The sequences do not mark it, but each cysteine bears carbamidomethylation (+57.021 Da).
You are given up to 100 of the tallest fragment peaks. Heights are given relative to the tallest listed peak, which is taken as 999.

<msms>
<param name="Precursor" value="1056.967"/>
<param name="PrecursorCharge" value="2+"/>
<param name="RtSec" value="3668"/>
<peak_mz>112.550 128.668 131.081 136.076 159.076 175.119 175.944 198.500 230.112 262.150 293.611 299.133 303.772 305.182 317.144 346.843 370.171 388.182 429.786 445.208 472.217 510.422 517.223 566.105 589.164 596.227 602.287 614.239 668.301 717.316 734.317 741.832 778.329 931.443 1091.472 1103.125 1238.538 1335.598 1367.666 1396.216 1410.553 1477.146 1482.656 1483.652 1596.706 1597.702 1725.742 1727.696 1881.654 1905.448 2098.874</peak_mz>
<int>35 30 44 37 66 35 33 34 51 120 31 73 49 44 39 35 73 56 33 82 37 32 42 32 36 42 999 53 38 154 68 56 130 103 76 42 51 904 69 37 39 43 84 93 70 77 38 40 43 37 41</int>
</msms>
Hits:
1. SAASAENFPFCTIDPNESR	confident, 99%
Modified residues: only the fixed ones
Calculated mass: 2111.9218 Da
Protein: Obg-like ATPase 1 (LOC116297917, A0A6P8I3M8)
Order not fixed by the main ion series: S1-A2, T12-I13, P15-E17
Annotated peaks: a2 131.081, b2 159.076, y1 175.119, b3 230.112, y2 262.150, b4-H2O 299.133, b4 317.144, b5-H2O 370.171, b5 388.182, b6 517.223, y5 602.287, b7-NH3 614.239, y11^2+ 668.301, y6 717.316, internal-PFCTID 734.317, y12^2+ 741.832, b8 778.329, y8 931.443, y9 1091.472, y10 1238.538, y11 1335.598, y12 1482.656, y12 M+1 1483.652, y13 1596.706, y13 M+1 1597.702, y14 1725.742

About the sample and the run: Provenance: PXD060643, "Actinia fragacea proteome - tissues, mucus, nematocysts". The sample is from Actinia fragacea. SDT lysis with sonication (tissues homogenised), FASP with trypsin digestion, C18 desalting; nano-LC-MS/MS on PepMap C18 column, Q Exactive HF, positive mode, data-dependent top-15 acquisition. Sample conditions: material: nematocysts; extract: SDT buffer protein extract, trypsin digest. Enzyme used for proteolysis: trypsin. Mass spectrometer used: Q Exactive HF.